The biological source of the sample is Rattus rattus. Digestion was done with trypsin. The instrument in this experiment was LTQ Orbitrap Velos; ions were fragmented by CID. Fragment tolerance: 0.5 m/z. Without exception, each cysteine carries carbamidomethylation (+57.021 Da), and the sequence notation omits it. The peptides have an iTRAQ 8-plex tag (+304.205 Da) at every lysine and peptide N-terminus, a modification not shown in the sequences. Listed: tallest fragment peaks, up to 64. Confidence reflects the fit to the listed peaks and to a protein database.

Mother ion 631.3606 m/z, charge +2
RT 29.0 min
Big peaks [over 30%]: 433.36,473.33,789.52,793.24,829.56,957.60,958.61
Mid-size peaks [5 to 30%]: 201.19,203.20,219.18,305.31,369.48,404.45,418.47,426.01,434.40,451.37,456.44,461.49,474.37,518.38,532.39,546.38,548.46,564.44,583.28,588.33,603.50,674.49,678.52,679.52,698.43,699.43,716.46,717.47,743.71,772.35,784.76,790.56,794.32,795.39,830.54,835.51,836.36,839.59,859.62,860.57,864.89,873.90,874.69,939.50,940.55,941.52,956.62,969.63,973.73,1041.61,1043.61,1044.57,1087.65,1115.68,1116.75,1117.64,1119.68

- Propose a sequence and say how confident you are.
  QIQDAINR
ID confidence: very strong

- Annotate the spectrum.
  473.33: y4
588.33: y5
716.46: y6
829.56: y7
433.36: b1
546.38: b2
674.49: b3
789.52: b4
860.57: b5
973.73: b6
1087.65: b7
456.44: y4-NH3
698.43: y6-H2O
956.62: b6-NH3
518.38: a2
434.40: b1 13C
474.37: y4 13C
717.47: y6 13C
790.56: b4 13C
830.54: y7 13C

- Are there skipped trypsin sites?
  No, none.

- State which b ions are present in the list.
  b1, b2, b3, b4, b5, b6 and b7.

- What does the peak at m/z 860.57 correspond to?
  That's b5 at m/z 860.57, in other words the first 5 residues (QIQDA), charge 1+.